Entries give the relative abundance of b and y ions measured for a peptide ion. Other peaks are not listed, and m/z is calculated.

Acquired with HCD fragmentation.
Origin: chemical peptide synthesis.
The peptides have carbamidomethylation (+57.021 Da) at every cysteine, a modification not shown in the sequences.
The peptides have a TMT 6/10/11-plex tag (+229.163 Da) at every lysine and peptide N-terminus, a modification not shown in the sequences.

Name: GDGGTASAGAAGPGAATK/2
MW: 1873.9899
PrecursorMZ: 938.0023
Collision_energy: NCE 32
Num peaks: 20
376.276 58 y1
402.219 100 b2
477.323 52 y2
516.262 17 b4
548.361 37 y3
619.398 17 y4
688.346 39 b6
773.472 67 y6
775.378 31 b7
830.493 82 y7
846.415 50 b8
901.530 43 y8
903.437 16 b9
974.474 40 b10
1029.589 45 y10
1045.511 38 b11
1100.626 15 y11
1102.533 35 b12
1187.658 21 y12
1473.786 21 y16

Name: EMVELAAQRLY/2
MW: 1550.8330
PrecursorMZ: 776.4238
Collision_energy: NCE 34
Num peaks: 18
295.165 6 y2
359.213 50 b1
451.266 10 y3
490.253 42 b2
579.325 10 y4
589.322 27 b3
629.345 100 b9(2+)
685.887 31 b10(2+)
718.364 57 b4
721.399 16 y6
831.448 39 b5
834.483 31 y7
902.485 44 b6
963.526 26 y8
973.523 29 b7
1062.594 20 y9
1101.581 10 b8
1193.635 40 y10

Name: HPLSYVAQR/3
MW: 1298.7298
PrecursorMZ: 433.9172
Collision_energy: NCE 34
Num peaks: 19
175.119 13 y1
184.118 6 b1(2+)
232.645 5 b2(2+)
289.187 3 b3(2+)
303.178 3 y2
332.703 9 b4(2+)
367.229 100 b1
374.215 24 y3
414.234 1 b5(2+)
464.282 3 b2
467.261 4 y8(2+)
473.283 20 y4
577.366 3 b3
636.346 14 y5
664.398 4 b4
723.378 45 y6
827.461 1 b5
836.462 6 y7
933.515 1 y8

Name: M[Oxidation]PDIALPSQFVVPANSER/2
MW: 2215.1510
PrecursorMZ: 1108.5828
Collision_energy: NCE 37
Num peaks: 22
175.119 38 y1
304.162 5 y2
377.206 77 b1
391.194 7 y3
505.237 10 y4
576.274 4 y5
589.285 31 b3
673.326 100 y6
702.369 15 b4
772.395 24 y7
773.406 30 b5
871.463 15 y8
886.491 24 b6
1018.532 13 y9
1146.590 7 y10
1233.622 6 y11
1330.675 98 y12
1443.759 17 y13
1444.771 11 b11
1514.796 14 y14
1627.880 15 y15
1839.960 10 y17

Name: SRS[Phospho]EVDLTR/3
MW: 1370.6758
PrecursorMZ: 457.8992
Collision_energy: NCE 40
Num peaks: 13
175.119 99 y1
237.155 62 b2(2+)
276.167 23 y2
317.202 11 b1
320.654 19 b3(2+)
385.176 3 b4(2+)
389.251 100 y3
473.303 2 b2
492.223 39 b6(2+)
504.278 80 y4
548.766 2 b7(2+)
603.346 30 y5
732.389 13 y6